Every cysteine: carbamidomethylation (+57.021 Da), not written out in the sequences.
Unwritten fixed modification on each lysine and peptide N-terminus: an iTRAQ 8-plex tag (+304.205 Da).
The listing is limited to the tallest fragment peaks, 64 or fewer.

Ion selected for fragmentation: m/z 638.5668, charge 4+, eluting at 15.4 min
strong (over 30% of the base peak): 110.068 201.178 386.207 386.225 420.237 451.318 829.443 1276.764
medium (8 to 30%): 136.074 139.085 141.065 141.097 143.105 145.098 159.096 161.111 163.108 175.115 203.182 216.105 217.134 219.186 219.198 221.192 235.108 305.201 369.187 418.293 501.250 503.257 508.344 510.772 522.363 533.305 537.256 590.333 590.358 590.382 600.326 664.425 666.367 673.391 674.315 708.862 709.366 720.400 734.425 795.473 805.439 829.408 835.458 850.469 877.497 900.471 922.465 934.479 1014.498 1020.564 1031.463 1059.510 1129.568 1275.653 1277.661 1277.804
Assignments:
369.187: y_6++
386.207: y_3
420.237: b_1
501.250: y_4
673.391: b_4-H2O
708.862: y_13++
709.366: y_13++ 13C
805.439: b_6
922.465: y_9
934.479: b_7
1059.510: y_10
Interpretation: DLGTGGESNPFIHGAGHVDPNR
Match confidence: fairly confident, 90%
Explained intensity: 24%
Neutral mass: 2550.238 Da

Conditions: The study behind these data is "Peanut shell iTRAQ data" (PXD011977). Biological source: Arachis hypogaea. Recorded for this sample: run type: fraction series; material: shell; extract: high-pH reversed-phase peptide fraction; itraq channels: mixed treatment conditions. The proteins were cleaved with trypsin. Spectra were acquired on TripleTOF 5600.